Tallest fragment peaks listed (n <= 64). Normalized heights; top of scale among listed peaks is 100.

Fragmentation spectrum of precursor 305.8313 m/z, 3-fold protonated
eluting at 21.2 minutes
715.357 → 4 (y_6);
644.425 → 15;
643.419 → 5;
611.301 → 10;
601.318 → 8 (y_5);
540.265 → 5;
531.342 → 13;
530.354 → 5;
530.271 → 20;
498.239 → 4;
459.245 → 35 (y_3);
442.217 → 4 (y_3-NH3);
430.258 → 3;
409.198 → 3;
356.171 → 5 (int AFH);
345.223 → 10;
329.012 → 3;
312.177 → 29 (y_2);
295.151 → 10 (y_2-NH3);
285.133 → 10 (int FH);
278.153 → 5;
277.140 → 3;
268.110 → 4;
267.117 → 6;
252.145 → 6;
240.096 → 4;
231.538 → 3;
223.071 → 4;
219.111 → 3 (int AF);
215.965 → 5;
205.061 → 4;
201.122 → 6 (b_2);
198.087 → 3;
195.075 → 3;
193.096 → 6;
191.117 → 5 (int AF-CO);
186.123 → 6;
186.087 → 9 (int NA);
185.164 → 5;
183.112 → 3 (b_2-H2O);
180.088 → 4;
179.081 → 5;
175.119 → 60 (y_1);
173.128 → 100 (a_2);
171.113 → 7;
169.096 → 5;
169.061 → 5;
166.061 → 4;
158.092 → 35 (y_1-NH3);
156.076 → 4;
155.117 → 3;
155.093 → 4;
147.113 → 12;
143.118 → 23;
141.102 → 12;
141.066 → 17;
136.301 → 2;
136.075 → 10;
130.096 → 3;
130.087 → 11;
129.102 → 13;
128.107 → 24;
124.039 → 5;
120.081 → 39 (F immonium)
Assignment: SINAAFHR (confidence 99%)
Modifications: none
Molecular formula: C40H62N14O11
Bonds covered: 5 of 7
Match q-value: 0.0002
Species: Proteus mirabilis
Precursor neutral mass: 914.472 Da

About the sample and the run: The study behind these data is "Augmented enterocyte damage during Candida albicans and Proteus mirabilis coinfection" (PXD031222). The study covers Candida albicans and Proteus mirabilis HI4320. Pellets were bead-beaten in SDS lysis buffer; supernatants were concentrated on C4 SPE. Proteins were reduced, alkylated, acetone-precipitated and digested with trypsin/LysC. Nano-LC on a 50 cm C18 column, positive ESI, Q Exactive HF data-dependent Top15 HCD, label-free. Experimental condition: strain: HI4320; medium: KBM cell culture medium; treatment: none (unconditioned medium); time: 5 h. Enzymatic digestion was performed using trypsin. Run on Q Exactive HF.